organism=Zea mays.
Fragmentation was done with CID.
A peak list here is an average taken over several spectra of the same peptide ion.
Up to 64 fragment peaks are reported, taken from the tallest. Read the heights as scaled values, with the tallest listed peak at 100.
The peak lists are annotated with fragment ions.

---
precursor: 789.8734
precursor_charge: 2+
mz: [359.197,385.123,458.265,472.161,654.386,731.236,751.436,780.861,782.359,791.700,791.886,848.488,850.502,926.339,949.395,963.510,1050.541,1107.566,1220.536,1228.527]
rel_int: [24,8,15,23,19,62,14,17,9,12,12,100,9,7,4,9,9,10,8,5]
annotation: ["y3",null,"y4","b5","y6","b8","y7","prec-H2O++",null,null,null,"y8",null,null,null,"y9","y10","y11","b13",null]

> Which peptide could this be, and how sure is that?
DPDGSGSDPPPVVPSR
Probability correct: 0.99

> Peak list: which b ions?
b5, b8 and b13.

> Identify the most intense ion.
For m/z 848.488, the assignment is y8: the last 8 residues (PPPVVPSR), charge 1+.

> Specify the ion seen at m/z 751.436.
The signal at m/z 751.436 is annotated y7: the last 7 residues (PPVVPSR), charge 1+.